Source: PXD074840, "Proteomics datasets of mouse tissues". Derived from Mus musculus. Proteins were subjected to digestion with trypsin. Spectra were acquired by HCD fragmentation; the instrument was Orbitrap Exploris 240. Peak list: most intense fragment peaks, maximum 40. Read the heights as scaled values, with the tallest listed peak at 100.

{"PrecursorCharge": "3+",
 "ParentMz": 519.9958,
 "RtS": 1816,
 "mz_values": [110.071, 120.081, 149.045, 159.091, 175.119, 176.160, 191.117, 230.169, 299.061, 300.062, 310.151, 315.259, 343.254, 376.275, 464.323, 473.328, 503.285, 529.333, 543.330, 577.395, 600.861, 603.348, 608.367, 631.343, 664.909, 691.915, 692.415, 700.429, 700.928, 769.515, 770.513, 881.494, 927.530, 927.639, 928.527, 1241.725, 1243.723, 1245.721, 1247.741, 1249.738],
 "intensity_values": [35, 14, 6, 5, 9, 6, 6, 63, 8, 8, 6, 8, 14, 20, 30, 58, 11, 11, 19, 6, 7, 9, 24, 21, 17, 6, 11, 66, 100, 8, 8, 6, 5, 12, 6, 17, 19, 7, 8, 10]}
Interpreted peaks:
m/z 376.275: y1
m/z 473.328: y2
m/z 927.639: y4
m/z 464.323: y4^2
m/z 608.367: y6^2
m/z 343.254: b1
m/z 503.285: b2
m/z 631.343: b3
m/z 543.330: b5^2
m/z 315.259: a1
m/z 603.348: a3
m/z 230.169: intact tag
Best match: [TMT6plex]-LC[Carbamidomethyl]QPK[TMT6plex]PK[TMT6plex], near certain, 99%
Modified residues: a TMT 6/10/11-plex tag on the N-terminus, carbamidomethylation on C2, a TMT 6/10/11-plex tag on K5 and a TMT 6/10/11-plex tag on K7; Elemental formula: C62[13C]12H127N14[15N]3O16S; Calculated monoisotopic mass: 1556.9681 Da; Backbone bonds with an ion: 5 of 6; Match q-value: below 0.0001